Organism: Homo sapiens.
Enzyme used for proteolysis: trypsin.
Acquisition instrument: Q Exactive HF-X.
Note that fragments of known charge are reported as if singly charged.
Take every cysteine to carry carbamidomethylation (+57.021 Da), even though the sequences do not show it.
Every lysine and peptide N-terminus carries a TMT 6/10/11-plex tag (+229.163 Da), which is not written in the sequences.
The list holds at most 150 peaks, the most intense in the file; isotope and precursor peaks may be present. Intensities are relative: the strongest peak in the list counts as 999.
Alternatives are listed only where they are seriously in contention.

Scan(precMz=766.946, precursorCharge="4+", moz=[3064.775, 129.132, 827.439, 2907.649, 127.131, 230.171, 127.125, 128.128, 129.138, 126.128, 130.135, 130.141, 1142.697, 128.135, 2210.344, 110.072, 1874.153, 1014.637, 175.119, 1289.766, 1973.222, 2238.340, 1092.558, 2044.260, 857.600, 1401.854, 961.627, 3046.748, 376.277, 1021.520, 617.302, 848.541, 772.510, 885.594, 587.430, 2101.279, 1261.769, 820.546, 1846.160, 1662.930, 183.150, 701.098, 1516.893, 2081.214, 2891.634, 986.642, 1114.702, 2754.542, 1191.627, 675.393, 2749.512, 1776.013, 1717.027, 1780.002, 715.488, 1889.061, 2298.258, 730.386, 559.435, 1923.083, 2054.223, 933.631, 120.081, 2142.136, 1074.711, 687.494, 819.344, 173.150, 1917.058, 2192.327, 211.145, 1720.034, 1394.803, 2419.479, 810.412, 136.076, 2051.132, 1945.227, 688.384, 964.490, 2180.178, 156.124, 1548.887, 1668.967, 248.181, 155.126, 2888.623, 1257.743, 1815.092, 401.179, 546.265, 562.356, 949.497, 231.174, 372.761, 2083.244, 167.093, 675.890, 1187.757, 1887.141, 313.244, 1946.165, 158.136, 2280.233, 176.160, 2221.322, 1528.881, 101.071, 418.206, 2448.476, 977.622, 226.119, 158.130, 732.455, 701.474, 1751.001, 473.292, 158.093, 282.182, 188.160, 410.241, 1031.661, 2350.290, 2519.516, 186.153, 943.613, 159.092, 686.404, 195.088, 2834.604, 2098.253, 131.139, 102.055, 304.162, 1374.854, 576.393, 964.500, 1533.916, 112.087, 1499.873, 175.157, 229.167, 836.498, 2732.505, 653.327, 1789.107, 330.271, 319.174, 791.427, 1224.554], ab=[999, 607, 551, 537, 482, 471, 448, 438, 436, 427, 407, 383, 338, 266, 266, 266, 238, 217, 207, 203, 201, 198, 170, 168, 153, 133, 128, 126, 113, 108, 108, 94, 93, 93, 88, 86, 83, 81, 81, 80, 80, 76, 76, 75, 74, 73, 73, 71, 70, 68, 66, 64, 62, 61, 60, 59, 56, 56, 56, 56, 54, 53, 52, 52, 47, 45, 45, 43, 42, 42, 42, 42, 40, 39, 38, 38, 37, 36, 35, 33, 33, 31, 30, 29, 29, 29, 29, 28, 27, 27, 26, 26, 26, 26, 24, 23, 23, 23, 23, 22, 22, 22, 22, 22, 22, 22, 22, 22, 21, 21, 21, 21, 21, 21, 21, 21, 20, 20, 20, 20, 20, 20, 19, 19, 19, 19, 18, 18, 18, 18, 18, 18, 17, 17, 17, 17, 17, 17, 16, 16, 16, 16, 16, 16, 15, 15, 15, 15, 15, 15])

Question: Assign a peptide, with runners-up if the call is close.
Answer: KQGLEQFINKVAGHPLAQNER
Conf.: very high
Other possibilities: none

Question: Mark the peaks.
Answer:
mz,ion
3064.775,p
129.132,tag reporter
827.439,y7
127.131,tag reporter
230.171,whole tag
127.125,tag reporter
128.128,tag reporter
129.138,tag reporter
126.128,tag reporter
130.135,tag reporter
130.141,tag reporter
1142.697,b6
128.135,tag reporter
2210.344,a14
110.072,immonium H
1874.153,b10
1014.637,b5
175.119,y1
1289.766,b7
1973.222,b11
2238.340,b14
1092.558,y10
2044.260,b12
857.600,a4
1021.520,y9
617.302,y5
772.510,b3
885.594,b4
587.430,b1
2101.279,b13
1261.769,a7
1846.160,a10
1662.930,y13
183.150,int(PL-CO)
701.098,b13^3
1516.893,b9
986.642,a5
1114.702,a6
1191.627,y11
1776.013,y14
715.488,b2
730.386,y6
559.435,a1
1923.083,y15
120.081,immonium F
687.494,a2
211.145,int(PL)
810.412,y7-NH3
2051.132,y16
1945.227,a11
964.490,y8
2180.178,y17
1548.887,y12
401.179,y3-NH3
546.265,y4
231.174,whole tag 13C
167.093,int(GH-CO)
2221.322,b14-NH3
101.071,immonium Q
418.206,y3
2448.476,b16
158.093,y1-NH3
282.182,int(PLA)
410.241,int(PLAQ)
2350.290,y19
195.088,int(GH)
131.139,tag reporter
102.055,immonium E
304.162,y2
112.087,immonium R-NH3
1499.873,b9-NH3
653.327,int(PLAQNE)

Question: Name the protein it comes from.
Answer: Sorting nexin-3 (SNX3, O60493), residues 119 to 139.

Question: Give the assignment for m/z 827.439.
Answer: The peak at m/z 827.439 belongs to y7, i.e. the last 7 residues (PLAQNER), charge 1+.

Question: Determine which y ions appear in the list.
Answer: y1, y2, y3, y4, y5, y6, y7, y8, y9, y10, y11, y12, y13, y14, y15, y16, y17 and y19.